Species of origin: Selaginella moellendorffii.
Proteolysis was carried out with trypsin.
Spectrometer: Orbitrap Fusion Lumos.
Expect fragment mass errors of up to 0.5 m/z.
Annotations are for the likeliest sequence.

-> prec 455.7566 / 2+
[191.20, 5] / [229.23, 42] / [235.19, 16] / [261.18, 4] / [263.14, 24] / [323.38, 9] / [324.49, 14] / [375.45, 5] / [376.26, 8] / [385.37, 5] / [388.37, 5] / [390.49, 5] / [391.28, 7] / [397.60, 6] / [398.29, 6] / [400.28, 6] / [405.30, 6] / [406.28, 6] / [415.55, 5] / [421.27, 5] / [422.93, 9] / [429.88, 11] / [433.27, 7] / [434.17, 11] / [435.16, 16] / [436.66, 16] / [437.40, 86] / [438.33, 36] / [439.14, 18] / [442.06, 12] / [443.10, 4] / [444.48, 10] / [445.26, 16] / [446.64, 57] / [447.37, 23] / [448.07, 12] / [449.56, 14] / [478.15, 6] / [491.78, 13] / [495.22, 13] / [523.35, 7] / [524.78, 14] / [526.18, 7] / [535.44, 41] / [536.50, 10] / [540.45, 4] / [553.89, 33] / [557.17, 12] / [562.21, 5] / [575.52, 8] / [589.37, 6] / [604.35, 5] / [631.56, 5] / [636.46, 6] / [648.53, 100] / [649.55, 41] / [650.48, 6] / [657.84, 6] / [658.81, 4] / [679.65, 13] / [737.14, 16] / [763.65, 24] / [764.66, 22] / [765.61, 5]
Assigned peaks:
* 388.37 = y3
* 535.44 = y4
* 648.53 = y5
* 763.65 = y6
* 263.14 = b2
* 376.26 = b3
* 523.35 = b4
* 636.46 = b5
* 631.56 = y5-NH3
* 235.19 = a2
* 446.64 = prec-H2O++
* 536.50 = y4 isotope
* 649.55 = y5 isotope
ID: FDIFIQK
Conf.: very high, 99%
Modified residues: none | Precursor error: +2.9 ppm | Explained intensity: 35% | Bond coverage: 5 of 6 | Protein's organism: Selaginella moellendorffii | Measured neutral mass: 909.499 Da | Residues whose order the peaks leave open: Q6-K7